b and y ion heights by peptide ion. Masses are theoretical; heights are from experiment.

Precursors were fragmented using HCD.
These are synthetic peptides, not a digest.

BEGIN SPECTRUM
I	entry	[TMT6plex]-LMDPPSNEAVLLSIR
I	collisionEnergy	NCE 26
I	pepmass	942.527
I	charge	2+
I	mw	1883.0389
# Mass	RelativeIntensity	Annotation
175.119	2	y1
343.254	5	b1
474.295	5	b2
589.322	100	b3
648.370	3	y12++
686.374	1	b4
771.509	2	y7
1198.679	1	y11
1295.732	80	y12
1410.759	3	y13
1541.799	3	y14
END SPECTRUM

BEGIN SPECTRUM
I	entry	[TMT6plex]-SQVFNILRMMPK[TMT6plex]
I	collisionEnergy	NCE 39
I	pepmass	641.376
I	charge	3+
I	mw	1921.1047
# Mass	RelativeIntensity	Annotation
237.168	8	y2++
317.202	20	b1
376.276	34	y1
445.261	22	b2
446.259	9	y5++
473.328	100	y2
502.801	3	y6++
544.329	33	b3
559.343	3	y7++
594.359	24	b8++
604.369	19	y3
616.364	6	y8++
659.879	8	b9++
689.899	11	y9++
691.398	18	b4
725.399	12	b10++
735.409	24	y4
739.433	8	y10++
803.462	11	y11++
805.441	44	b5
891.511	4	y5
918.525	18	b6
1031.609	6	b7
1449.791	2	b10
END SPECTRUM

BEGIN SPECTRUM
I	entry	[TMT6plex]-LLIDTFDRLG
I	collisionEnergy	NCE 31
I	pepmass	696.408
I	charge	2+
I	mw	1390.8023
# Mass	RelativeIntensity	Annotation
189.123	5	y2
343.254	55	b1
345.224	67	y3
456.338	36	b2
569.422	22	b3
602.350	42	b8++
684.449	94	b4
708.367	100	y6
785.497	15	b5
823.394	20	y7
932.565	6	b6
936.479	18	y8
1047.592	32	b7
1049.563	33	y9
END SPECTRUM

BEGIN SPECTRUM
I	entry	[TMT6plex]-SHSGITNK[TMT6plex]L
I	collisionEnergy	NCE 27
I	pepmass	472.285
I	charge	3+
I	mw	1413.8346
# Mass	RelativeIntensity	Annotation
132.102	13	y1
227.634	7	b2++
271.150	14	b3++
299.661	81	b4++
352.729	13	y4++
356.203	51	b5++
406.727	29	b6++
454.261	25	b2
463.748	23	b7++
489.360	41	y2
541.293	9	b3
598.315	41	b4
603.403	64	y3
642.377	16	b8++
704.450	100	y4
711.399	25	b5
817.534	3	y5
874.556	6	y6
END SPECTRUM

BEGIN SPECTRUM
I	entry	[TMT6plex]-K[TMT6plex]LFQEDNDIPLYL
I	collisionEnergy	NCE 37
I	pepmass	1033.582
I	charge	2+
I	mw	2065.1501
# Mass	RelativeIntensity	Annotation
295.165	19	y2
505.302	6	y4
587.428	12	b1
610.358	16	b6++
667.379	8	b7++
700.512	6	b2
724.893	100	b8++
781.435	7	b9++
829.961	2	b10++
847.581	4	b3
975.639	3	b4
1104.682	2	b5
1219.709	3	b6
1333.752	2	b7
1448.779	14	b8
END SPECTRUM